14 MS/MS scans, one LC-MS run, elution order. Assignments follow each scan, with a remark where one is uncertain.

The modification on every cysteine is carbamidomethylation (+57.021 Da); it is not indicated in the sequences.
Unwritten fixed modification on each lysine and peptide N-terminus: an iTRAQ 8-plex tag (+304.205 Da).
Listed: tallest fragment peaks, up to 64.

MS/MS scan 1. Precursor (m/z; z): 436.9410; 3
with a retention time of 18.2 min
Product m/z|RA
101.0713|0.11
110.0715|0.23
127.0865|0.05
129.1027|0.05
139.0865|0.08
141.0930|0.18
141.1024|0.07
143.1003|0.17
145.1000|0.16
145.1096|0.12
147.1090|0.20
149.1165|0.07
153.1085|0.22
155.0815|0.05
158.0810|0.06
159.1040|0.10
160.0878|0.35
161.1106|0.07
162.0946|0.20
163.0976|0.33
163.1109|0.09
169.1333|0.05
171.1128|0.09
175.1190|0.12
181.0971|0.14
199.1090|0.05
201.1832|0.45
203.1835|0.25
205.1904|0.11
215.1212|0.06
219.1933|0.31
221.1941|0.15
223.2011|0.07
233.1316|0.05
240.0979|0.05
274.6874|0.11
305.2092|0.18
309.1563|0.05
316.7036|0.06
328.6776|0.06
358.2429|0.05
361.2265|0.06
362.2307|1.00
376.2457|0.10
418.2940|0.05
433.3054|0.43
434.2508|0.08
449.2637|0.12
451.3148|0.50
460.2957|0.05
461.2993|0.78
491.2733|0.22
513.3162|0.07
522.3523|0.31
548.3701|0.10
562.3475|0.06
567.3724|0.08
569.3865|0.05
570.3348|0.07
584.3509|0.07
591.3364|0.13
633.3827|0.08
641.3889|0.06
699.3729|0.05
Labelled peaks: y1 451.3148; y2 522.3523; b1 362.2307; b2 461.2993; y3-NH3 633.3827; b4-H2O 641.3889; a2 433.3054; imm(Q) 101.0713
Candidate: GVPTQAK [45%] / other [55%]
Observed mass: 1307.801 Da

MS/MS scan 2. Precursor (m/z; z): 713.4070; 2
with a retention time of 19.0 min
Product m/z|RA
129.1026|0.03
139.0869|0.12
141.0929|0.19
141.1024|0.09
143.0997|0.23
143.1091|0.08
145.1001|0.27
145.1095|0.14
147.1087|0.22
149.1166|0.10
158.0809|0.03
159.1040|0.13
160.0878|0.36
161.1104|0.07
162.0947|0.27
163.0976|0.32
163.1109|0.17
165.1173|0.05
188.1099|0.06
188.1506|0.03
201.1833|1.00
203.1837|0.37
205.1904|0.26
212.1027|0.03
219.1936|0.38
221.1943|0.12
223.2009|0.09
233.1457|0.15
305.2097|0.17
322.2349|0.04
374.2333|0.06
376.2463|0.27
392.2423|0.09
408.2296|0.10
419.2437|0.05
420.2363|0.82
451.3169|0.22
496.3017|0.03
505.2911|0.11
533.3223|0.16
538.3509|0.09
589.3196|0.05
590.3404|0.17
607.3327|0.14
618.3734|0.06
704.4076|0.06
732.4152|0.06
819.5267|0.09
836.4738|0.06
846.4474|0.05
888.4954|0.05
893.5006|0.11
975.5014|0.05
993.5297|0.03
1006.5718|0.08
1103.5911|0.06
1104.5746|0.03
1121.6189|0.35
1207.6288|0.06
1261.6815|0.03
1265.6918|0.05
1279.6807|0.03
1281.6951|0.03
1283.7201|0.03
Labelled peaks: y1 451.3169; y2 538.3509; y5 836.4738; y6 893.5006; y7 1006.5718; b1 420.2363; b2 533.3223; b3 590.3404; b7 975.5014; a1 392.2423; p-H2O++ 704.4076; tag ion 305.2097
Candidate: DLGPNSSK [65%] / other [35%]
Observed mass: 1424.799 Da

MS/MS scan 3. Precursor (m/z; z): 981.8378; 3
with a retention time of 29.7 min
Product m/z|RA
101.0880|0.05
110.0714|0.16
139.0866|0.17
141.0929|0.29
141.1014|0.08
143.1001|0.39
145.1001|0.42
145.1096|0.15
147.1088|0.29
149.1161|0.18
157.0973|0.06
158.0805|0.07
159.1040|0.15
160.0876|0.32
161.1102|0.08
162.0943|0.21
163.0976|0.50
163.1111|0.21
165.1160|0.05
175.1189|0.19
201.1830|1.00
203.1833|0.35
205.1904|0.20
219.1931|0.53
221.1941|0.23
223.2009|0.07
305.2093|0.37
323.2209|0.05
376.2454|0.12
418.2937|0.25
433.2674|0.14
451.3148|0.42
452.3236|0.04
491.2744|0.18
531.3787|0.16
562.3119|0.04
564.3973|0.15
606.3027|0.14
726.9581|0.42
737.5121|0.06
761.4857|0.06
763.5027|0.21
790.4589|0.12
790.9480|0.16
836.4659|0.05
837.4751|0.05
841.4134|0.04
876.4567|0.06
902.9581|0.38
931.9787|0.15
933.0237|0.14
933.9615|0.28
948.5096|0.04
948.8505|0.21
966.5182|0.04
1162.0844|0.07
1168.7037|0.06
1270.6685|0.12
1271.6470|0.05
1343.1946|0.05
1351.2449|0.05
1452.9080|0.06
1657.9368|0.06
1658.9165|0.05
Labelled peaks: nothing assigned
Candidate: unidentified
Observed mass: 2942.492 Da

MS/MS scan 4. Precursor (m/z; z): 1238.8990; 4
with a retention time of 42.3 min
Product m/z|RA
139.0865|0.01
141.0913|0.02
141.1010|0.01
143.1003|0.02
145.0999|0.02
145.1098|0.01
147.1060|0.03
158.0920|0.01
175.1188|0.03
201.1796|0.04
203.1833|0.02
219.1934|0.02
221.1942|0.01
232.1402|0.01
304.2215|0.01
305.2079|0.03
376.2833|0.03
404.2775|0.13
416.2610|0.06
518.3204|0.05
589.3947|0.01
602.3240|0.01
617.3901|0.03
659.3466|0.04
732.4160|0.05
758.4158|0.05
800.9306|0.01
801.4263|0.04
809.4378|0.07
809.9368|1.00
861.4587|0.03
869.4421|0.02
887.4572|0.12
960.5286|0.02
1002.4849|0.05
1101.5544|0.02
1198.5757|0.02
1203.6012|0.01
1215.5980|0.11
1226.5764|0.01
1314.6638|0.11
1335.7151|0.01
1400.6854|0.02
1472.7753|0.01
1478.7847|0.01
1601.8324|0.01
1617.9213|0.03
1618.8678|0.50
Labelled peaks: nothing assigned
Candidate: no reliable match
Observed mass: 4951.567 Da

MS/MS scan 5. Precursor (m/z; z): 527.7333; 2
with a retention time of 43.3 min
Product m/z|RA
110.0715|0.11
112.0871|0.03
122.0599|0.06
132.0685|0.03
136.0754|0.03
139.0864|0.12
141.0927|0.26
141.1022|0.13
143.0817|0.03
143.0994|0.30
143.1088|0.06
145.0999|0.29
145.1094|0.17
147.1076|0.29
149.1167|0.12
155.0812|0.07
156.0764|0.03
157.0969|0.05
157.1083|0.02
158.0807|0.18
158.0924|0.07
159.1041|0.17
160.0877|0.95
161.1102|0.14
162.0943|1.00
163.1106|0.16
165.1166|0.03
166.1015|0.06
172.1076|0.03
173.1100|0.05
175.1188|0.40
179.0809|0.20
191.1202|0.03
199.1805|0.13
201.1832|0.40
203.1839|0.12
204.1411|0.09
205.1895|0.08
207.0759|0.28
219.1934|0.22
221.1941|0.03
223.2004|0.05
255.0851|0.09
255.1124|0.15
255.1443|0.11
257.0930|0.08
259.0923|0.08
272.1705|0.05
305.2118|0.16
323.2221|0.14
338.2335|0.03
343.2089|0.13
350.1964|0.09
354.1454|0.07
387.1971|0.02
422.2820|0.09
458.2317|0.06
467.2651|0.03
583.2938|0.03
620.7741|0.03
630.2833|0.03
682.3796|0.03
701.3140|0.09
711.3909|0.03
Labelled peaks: nothing assigned
Candidate: no reliable match
Observed mass: 1053.452 Da

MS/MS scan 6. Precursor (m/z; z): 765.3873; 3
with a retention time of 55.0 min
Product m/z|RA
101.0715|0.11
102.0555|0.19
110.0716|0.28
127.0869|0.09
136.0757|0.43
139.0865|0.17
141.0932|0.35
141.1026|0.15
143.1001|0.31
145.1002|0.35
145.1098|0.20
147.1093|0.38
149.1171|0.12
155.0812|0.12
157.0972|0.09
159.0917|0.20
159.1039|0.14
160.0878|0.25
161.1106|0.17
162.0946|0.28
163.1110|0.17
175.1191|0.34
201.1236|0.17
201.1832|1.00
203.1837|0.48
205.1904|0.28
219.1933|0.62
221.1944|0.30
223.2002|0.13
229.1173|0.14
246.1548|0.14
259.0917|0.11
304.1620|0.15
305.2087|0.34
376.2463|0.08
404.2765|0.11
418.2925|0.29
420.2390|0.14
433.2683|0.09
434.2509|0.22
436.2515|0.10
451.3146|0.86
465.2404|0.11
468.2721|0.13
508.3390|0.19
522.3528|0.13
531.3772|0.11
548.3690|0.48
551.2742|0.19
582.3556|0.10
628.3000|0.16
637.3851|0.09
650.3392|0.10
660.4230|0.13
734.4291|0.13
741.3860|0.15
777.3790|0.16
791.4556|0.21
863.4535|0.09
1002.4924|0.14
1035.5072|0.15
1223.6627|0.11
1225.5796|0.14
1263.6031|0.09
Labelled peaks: y1 451.3146; y2 548.3690; y12++ 777.3790; b1 465.2404; b2 628.3000; b3 741.3860; b6 1002.4924; imm(E) 102.0555; imm(Y) 136.0757; tag ion 305.2087
Candidate: CYLFGGLANDSEDPK [60%] / other [40%]
Observed mass: 2293.140 Da
Likely co-fragmented peptide: MDVNVGDIDIEGPEGK [z=3] - y2 508.3390; b2 551.2742; b3 650.3392; y4 734.4291; y5 791.4556; b5 863.4535; b7 1035.5072; b9 1263.6031

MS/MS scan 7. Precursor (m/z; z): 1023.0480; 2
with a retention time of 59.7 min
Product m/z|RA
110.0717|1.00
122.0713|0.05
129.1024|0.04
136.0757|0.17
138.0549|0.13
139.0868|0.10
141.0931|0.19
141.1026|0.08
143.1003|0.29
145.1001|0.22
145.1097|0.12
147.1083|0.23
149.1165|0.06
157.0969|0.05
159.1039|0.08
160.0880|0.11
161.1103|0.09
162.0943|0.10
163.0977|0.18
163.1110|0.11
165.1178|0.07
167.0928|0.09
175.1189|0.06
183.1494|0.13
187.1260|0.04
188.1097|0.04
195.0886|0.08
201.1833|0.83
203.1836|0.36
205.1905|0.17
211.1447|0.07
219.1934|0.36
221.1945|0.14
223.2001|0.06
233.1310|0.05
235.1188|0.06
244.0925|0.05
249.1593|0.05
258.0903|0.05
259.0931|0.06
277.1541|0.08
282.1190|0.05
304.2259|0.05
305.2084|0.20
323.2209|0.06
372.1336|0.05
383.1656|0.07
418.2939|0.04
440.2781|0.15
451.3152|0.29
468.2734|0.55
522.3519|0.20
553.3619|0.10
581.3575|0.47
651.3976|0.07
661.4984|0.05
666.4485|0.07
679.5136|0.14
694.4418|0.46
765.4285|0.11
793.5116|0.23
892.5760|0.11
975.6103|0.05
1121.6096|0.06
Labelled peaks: nothing assigned
Candidate: unidentified
Observed mass: 2044.081 Da

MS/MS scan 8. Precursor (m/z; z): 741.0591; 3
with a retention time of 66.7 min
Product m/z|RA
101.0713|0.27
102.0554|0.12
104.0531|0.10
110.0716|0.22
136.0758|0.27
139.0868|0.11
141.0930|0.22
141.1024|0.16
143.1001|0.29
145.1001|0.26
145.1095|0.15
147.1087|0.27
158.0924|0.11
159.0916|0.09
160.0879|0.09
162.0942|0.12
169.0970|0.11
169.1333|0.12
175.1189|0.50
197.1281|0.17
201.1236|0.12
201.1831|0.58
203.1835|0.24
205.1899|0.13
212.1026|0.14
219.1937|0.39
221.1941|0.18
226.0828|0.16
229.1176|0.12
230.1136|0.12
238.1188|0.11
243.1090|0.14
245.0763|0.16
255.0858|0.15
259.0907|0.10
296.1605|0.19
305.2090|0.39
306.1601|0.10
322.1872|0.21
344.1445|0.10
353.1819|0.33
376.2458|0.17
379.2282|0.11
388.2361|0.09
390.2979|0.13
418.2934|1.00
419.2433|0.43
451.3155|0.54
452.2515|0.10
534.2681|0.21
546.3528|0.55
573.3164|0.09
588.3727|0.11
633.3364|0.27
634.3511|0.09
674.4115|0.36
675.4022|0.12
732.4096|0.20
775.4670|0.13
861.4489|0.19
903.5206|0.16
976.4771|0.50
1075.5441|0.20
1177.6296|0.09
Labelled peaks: nothing assigned
Candidate: unidentified
Observed mass: 2220.155 Da

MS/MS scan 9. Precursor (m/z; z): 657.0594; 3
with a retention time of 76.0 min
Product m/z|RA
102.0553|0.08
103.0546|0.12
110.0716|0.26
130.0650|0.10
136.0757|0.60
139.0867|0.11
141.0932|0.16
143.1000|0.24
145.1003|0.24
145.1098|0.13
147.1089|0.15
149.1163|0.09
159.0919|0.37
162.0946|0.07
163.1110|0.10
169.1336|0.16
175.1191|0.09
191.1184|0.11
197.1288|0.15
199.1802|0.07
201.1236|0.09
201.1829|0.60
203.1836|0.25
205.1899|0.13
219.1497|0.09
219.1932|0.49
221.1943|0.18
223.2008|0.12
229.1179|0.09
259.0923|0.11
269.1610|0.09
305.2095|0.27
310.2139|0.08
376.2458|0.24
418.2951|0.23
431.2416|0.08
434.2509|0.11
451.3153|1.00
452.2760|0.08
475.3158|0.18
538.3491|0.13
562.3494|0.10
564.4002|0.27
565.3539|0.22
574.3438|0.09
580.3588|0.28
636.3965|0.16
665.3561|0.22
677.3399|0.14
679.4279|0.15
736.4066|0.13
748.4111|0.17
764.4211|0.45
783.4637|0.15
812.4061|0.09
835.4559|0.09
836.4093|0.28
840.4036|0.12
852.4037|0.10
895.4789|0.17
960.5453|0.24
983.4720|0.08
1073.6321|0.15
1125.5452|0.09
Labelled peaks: y1 451.3153; y2 565.3539; y3 636.3965; y4 783.4637; b1 418.2951; b3 665.3561; b4 764.4211; b6 960.5453; b7 1073.6321; int PVL 310.2139; tag ion 305.2095
Candidate: LSCVPVLIFANK [98%]
Calculated mass: 1968.1692 Da
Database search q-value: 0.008
Taxon: Homo sapiens
Observed mass: 1968.156 Da

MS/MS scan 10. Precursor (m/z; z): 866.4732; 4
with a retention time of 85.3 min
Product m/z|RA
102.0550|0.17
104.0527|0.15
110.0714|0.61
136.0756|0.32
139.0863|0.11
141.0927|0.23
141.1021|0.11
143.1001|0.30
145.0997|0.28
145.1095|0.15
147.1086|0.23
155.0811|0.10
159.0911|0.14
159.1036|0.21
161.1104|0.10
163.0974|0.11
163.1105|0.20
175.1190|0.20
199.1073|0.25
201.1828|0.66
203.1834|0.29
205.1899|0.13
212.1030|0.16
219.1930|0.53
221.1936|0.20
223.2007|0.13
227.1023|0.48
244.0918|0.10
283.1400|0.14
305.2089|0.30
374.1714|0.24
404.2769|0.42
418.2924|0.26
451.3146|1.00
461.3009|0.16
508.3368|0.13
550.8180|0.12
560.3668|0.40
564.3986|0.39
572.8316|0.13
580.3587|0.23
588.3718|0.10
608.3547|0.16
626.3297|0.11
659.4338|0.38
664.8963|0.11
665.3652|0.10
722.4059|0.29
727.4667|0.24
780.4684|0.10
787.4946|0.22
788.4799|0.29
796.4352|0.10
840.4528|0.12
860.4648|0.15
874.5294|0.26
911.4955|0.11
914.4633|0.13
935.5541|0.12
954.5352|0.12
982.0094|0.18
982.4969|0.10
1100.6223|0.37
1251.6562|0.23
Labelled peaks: nothing assigned
Candidate: no confident match
Observed mass: 3461.864 Da

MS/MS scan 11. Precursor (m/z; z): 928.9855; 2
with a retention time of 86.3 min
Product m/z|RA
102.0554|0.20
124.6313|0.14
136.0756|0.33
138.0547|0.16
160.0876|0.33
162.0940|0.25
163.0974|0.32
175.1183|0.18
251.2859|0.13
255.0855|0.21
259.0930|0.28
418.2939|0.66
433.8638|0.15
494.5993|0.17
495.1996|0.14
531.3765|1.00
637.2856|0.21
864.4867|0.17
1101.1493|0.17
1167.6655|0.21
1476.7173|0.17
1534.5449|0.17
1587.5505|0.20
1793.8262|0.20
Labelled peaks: nothing assigned
Candidate: no peptide assigned
Observed mass: 1855.956 Da

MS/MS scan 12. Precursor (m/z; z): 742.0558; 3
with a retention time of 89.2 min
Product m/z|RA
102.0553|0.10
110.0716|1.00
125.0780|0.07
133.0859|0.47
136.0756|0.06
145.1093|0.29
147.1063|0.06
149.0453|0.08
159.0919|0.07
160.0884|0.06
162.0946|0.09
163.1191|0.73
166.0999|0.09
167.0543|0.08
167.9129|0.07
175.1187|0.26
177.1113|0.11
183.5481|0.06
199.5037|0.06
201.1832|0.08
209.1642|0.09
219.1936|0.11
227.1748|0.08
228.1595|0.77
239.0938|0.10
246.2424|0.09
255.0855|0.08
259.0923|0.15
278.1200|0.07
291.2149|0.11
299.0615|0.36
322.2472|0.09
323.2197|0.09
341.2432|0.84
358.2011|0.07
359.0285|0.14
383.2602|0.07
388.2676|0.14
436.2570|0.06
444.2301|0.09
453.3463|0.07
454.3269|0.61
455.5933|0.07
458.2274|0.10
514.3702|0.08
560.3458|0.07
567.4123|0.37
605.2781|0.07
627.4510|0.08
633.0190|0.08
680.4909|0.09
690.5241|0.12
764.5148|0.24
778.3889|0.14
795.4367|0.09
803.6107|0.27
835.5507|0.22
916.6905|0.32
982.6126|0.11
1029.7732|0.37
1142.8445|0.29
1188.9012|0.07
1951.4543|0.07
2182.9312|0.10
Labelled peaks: nothing assigned
Candidate: unknown
Observed mass: 2223.146 Da

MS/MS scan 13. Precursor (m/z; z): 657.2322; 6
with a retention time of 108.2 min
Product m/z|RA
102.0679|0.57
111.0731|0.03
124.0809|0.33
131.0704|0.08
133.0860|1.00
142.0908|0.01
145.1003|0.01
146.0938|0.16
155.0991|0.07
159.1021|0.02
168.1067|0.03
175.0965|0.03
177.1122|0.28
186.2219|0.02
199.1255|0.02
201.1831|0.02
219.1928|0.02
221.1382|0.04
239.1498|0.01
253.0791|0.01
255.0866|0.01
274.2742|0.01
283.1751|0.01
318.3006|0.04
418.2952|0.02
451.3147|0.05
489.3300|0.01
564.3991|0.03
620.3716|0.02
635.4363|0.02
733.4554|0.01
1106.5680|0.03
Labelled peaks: nothing assigned
Candidate: unknown
Observed mass: 3937.350 Da

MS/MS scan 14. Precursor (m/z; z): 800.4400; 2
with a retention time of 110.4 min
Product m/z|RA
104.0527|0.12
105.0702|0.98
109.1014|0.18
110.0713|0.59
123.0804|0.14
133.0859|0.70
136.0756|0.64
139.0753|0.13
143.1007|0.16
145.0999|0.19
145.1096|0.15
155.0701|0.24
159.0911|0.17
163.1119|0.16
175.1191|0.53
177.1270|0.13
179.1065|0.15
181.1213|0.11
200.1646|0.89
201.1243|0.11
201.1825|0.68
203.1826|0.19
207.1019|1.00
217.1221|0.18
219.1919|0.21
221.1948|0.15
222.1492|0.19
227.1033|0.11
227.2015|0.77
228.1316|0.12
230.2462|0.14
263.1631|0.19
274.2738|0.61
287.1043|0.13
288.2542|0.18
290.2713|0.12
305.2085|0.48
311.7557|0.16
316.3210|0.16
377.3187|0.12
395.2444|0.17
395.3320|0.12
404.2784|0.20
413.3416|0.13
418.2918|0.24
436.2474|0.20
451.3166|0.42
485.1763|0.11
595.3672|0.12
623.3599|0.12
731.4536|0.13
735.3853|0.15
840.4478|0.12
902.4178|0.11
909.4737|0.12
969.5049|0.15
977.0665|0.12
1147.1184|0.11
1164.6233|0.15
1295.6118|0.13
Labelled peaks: nothing assigned
Candidate: not identified
Observed mass: 1598.865 Da

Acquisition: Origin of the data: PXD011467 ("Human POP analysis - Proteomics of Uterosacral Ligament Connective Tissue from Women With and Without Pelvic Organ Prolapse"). In terms of species, the sample is from Homo sapiens. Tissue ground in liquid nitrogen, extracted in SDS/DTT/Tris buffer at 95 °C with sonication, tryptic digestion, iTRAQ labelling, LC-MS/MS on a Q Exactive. Recorded for this sample: material: uterosacral ligament connective tissue. Protein digestion was performed with trypsin. Source instrument: Q Exactive.